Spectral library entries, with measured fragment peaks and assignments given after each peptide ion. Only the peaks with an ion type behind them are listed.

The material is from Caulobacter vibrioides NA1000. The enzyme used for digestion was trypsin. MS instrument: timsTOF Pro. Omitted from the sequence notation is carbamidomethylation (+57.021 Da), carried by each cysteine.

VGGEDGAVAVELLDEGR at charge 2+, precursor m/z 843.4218
244.092	3	GGE internal
315.169	3	a4
343.160	7	b4
359.119	5	GGED internal
361.182	6	y3
440.176	3	b5-H2O
458.187	10	b5
476.211	11	y4
497.197	5	b6-H2O
558.253	5	a7
568.234	8	b7-H2O
586.245	27	b7
589.292	12	y5
657.321	9	a8
667.303	7	b8-H2O
685.315	22	b8
702.377	17	y6
738.345	3	b9-H2O
756.351	13	b9
831.421	29	y7
855.422	9	b10
930.489	21	y8
984.464	4	b11
1001.527	37	y9
1100.596	20	y10
1171.633	4	y11
1228.655	10	y12
1343.692	3	y13
1529.745	3	y15
1586.765	4	y16
1685.836	100	prec
Match confidence: confident

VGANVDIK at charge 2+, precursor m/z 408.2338
260.197	45	y2
314.181	8	a4
329.144	17	NVD internal
342.179	7	b4
375.224	40	y3
400.186	12	ANVD internal
474.291	23	y4
556.264	5	b6
588.336	40	y5
716.391	100	y7
Match confidence: confident

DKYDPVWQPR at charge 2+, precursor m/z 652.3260
226.116	3	b2-H2O
244.129	7	b2
379.194	5	a3
400.232	11	y3
407.197	12	b3
494.230	6	a4
504.211	7	b4-H2O
505.193	3	b4-NH3
522.221	29	b4
586.311	29	y4
685.380	6	y5
782.432	100	y6
897.463	33	y7
1032.492	3	b8
1060.521	15	y8
1188.612	13	y9
Match confidence: confident

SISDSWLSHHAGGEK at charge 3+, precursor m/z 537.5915
290.099	2	SDS internal
390.198	12	y4
461.232	6	y5
468.242	2	y9++
490.213	3	b5
561.276	3	y10++
598.292	11	y6
662.312	6	y12++
676.282	3	b6
696.821	3	y13-H2O++
735.351	6	y7
804.379	4	y8-H2O
822.382	31	y8
917.447	4	y9-H2O
935.474	16	y9
1190.570	7	y11-H2O
1208.586	23	y11
1410.642	100	y13
Match confidence: confident

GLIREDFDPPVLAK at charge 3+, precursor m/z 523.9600
264.181	6	y5++
312.709	6	y6++
331.234	22	y3
378.131	4	DFD internal
381.252	4	PVLA internal
401.181	4	RED internal
407.269	15	PPVL internal
430.302	8	y4
514.260	23	IRED internal
527.356	54	y5
624.409	100	y6
684.367	52	b6
831.442	12	b7
946.459	19	b8
1399.759	15	y12
Match confidence: confident